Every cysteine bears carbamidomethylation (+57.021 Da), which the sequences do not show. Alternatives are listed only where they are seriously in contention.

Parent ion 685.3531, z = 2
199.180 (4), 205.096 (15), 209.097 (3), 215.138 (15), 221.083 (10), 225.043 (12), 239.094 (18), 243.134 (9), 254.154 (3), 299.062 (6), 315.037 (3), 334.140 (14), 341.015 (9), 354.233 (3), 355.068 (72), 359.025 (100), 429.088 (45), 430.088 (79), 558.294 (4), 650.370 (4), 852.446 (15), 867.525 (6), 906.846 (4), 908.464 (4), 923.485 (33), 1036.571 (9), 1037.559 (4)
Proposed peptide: GFEIATEQLAYK
Probability correct: 90%
Modified residues: none
Elemental formula: C63H96N14O20
Calculated monoisotopic mass: 1368.6925 Da
Matched intensity: 17%
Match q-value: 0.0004
From protein: beta-galactosidase (BKM63_11295, A0A1J7BU21)
Protein positions: 729-740
Protein's organism: Flavobacterium johnsoniae
Order not shown by the fragments: G1-F2, T6-K12
Fragment assignments:
199.180 4 ?
205.096 15 b_2
209.097 3 ?
215.138 15 ?
221.083 10 ?
225.043 12 ?
239.094 18 ?
243.134 9 ?
254.154 3 ?
299.062 6 ?
315.037 3 ?
334.140 14 b_3
341.015 9 ?
354.233 3 ?
355.068 72 ?
359.025 100 ?
429.088 45 ?
430.088 79 ?
558.294 4 ?
650.370 4 ?
852.446 15 y_7
867.525 6 ?
906.846 4 ?
908.464 4 ?
923.485 33 y_8
1036.571 9 y_9
1037.559 4 ?

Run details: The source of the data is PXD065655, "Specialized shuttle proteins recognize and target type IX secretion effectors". Organism of origin: Flavobacterium johnsoniae. Recorded for this sample: strain: CJ1827 (streptomycin-resistant derivative of ATCC 17061); material: cell lysate; medium: Casitone Yeast Extract (CYE); extract: anti-GFP co-immunoprecipitation after DSSO cross-linking. For digestion, trypsin was used. Instrument: Q Exactive Plus. Fragment m/z values are singly charged equivalents where a charge could be assigned, and as recorded otherwise.